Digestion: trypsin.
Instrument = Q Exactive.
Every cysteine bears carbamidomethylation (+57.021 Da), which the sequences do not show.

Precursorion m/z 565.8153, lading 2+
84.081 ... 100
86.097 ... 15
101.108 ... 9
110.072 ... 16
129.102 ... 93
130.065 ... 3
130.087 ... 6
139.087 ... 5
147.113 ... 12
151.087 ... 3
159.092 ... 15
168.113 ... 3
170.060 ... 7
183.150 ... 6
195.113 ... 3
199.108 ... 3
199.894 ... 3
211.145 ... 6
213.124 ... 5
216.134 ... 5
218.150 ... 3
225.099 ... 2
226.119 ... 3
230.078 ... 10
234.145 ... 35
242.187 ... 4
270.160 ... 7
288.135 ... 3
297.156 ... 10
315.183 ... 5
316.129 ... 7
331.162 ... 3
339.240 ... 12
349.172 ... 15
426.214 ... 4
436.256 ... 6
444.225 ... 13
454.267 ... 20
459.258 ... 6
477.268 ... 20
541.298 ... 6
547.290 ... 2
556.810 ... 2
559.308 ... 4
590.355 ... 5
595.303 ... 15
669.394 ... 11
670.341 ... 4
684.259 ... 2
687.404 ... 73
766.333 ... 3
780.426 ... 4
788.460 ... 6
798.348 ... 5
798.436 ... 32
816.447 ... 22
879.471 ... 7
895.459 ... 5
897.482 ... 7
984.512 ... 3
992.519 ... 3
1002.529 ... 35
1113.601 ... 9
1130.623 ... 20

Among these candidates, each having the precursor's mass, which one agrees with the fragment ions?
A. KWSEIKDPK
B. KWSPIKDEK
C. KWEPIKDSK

C

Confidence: 99%
Annotation: 84.081 -> K-NH3 immonium, 86.097 -> L/I immonium, 101.108 -> a1, 129.102 -> y1-H2O, 130.087 -> y1-NH3, 147.113 -> y1, 159.092 -> W immonium, 183.150 -> internal PI-CO, 211.145 -> internal PI, 216.134 -> y2-H2O, 234.145 -> y2, 242.187 -> internal IK, 288.135 -> internal WE-CO, 315.183 -> b2, 316.129 -> internal WE, 331.162 -> y3-H2O, 339.240 -> internal PIK, 349.172 -> y3, 426.214 -> b3-H2O, 444.225 -> b3, 454.267 -> internal PIKD, 459.258 -> y4-H2O, 477.268 -> y4, 541.298 -> internal PIKDS, 556.810 -> parent-H2O²⁺, 590.355 -> y5, 669.394 -> y6-H2O, 687.404 -> y6, 798.436 -> y7-H2O, 816.447 -> y7, 879.471 -> b7-H2O, 897.482 -> b7, 984.512 -> b8, 1002.529 -> y8, 1130.623 -> parent